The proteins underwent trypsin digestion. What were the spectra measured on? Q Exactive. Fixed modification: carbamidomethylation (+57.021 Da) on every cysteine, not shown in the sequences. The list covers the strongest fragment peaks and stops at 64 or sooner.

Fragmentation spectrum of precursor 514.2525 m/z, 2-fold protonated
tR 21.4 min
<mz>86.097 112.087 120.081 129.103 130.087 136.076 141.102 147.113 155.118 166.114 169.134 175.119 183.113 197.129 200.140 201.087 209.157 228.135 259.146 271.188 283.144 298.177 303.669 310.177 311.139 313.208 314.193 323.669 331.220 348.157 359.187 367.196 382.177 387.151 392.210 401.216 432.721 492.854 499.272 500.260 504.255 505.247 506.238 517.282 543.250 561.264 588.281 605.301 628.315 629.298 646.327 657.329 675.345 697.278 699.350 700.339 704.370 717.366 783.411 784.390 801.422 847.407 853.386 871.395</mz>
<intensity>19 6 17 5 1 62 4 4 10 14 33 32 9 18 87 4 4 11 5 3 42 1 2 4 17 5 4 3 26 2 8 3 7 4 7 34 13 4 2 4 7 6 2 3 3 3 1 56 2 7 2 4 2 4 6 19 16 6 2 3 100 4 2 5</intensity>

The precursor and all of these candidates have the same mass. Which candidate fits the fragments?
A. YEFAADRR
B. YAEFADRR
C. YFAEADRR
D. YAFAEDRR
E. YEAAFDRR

C: YFAEADRR. In terms of matched b and y ions, the counts are 7 for A, 7 for B, 13 for C, 8 for D and 5 for E.

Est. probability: 0.99
Marked peaks:
112.087,Imm-R-NH3
120.081,Imm-F
136.076,Imm-Y
175.119,y1
259.146,y4^2
283.144,a2
311.139,b2
313.208,y2-H2O
314.193,y2-NH3
323.669,y5^2
331.220,y2
348.157,internal FAE
359.187,y6^2
382.177,b3
387.151,internal AEAD
432.721,y7^2
499.272,y4-H2O
500.260,y4-NH3
505.247,precursor-H2O^2
517.282,y4
628.315,y5-H2O
629.298,y5-NH3
646.327,y5
697.278,b6
699.350,y6-H2O
700.339,y6-NH3
717.366,y6
847.407,y7-NH3
853.386,b7